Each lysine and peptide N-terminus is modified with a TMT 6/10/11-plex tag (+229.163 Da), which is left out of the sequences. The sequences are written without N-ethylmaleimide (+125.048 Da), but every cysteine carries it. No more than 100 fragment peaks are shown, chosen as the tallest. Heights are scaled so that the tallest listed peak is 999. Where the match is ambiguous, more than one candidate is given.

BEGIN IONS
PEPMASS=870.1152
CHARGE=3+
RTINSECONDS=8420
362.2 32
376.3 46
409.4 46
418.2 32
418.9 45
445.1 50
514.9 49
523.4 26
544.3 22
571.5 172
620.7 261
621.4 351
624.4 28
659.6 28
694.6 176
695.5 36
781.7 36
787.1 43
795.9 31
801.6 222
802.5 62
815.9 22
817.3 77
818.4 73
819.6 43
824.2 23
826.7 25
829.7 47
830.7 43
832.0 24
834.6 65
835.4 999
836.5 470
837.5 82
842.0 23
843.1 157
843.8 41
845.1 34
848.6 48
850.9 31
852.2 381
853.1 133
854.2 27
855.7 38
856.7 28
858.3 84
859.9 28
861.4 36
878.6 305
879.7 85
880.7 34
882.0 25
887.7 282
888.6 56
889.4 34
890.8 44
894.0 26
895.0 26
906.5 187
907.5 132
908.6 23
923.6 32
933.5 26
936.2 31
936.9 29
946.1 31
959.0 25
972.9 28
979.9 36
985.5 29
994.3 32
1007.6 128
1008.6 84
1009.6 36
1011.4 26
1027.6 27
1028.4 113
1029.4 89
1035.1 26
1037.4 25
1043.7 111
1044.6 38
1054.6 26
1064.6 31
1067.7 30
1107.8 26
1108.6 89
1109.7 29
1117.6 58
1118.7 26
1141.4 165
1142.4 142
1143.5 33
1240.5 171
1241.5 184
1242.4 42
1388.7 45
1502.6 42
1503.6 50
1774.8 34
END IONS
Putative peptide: GADCCVLVFDVTAPNTFK
Estimated confidence: 99%
Other candidates: none close
Mods: only the fixed ones; Calculated monoisotopic mass: 2607.3119 Da; Matched intensity: 59%; Bond coverage: 11 of 17; Protein's organism: Mus musculus; Order taken from the database: G1-V6, P14-N15
Annotation: y(1) = 376.3; y(2) = 523.4; y(3) = 624.4; y(5) = 835.4; y(5)²⁺ = 418.2; y(6) = 906.5; y(7) = 1007.6; b(6) = 1028.4; b(7) = 1141.4; b(7)²⁺ = 571.5; b(8) = 1240.5; b(8)²⁺ = 620.7; b(9)²⁺ = 694.6; b(10) = 1502.6; b(11)²⁺ = 801.6; b(12)²⁺ = 852.2; b(13)²⁺ = 887.7; b(16)²⁺ = 1043.7; b(12)-H2O²⁺ = 843.1; b(13)-H2O²⁺ = 878.6; y(5) isotope = 836.5; y(6) isotope = 907.5; y(7) isotope = 1008.6; b(6) isotope = 1029.4; b(7) isotope = 1142.4

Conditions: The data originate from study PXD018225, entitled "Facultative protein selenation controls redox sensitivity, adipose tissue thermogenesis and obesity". The sample comes from Mus musculus. The enzyme used for digestion was trypsin. Measured on LTQ Orbitrap Velos (CID). Low-resolution MS/MS; allow 0.5 m/z on fragment masses.